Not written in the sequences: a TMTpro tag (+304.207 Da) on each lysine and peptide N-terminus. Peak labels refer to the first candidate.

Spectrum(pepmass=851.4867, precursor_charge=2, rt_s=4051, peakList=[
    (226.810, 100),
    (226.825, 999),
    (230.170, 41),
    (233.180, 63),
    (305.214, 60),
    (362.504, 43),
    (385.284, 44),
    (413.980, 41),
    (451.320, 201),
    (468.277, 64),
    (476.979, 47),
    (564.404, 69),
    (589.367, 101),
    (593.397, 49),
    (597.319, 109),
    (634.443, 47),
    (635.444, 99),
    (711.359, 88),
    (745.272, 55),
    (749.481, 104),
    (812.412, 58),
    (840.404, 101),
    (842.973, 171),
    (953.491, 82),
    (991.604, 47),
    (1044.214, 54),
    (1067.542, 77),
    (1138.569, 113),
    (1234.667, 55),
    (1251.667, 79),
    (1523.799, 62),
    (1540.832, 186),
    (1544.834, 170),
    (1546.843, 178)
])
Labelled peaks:
y1	451.320
y2	564.404
y3	635.444
y4	749.481
y6	991.604
b1	468.277
b2	597.319
b3	711.359
b4	840.404
b5	953.491
b6	1067.542
b7	1138.569
b8	1251.667
a4	812.412
precursor-NH3++	842.973
cleaved tag	305.214
ID: YENELNALK (secure)
Precursor error: -0.3 ppm
Explained intensity: 39%
Protein: Penicillin G acylase (Bd2313, Q6MKS0)
Position in protein: 529-537
Taxon: Bdellovibrio bacteriovorus

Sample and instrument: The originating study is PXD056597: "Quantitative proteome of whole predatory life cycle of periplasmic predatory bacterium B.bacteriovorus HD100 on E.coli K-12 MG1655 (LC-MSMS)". The sample analysed here came from Bdellovibrio bacteriovorus HD100. Sample details: strain: HD100 and K-12 MG1655; material: cell pellet; genotype: wild type; medium: Ca/HEPES buffer. The sample was digested using trypsin. Which instrument? Orbitrap Fusion Lumos.